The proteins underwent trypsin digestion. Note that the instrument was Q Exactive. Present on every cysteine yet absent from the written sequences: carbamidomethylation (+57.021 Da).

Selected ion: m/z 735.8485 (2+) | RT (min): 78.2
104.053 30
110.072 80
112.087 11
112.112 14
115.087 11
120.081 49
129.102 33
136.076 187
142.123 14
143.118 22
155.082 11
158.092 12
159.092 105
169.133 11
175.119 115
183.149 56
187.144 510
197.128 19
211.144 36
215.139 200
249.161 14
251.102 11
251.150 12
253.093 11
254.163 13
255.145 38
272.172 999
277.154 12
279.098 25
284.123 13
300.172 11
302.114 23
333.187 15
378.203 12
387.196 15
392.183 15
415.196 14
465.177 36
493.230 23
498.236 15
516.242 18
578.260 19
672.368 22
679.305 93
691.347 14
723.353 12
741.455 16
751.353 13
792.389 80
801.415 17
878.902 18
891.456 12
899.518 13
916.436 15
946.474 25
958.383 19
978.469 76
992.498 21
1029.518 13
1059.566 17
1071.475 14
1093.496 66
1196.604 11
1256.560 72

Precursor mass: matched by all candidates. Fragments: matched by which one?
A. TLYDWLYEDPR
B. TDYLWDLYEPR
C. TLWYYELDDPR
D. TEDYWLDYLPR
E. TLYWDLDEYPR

A; TLYDWLYEDPR. Matched b and y ion counts: 12 for A, 6 for B, 5 for C, 2 for D and 8 for E.

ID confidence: 99%
Assignments: y1 +R = 175.119, y2 +P = 272.172, y3 +D = 387.196, y4 +E = 516.242, y7 +WLY = 978.469, y8 +D = 1093.496, y9 +Y = 1256.560, b2 +TL = 215.139, b3 +Y = 378.203, b4 +D = 493.230, b5 +W = 679.305, b6 +L = 792.389, y1-NH3 = 158.092, y2-H2O = 254.163, y2-NH3 = 255.145, y4-H2O = 498.236, b2-H2O = 197.128, a2 = 187.144, int. LY-CO = 249.161, int. YD-CO = 251.102, int. LY = 277.154, int. YD = 279.098, int. WL = 300.172, int. DW = 302.114, int. LYD = 392.183, int. DWL = 415.196, int. YDW = 465.177, int. LYDW = 578.260, Imm-R-NH3 = 112.087, Imm-Y = 136.076, Imm-W = 159.092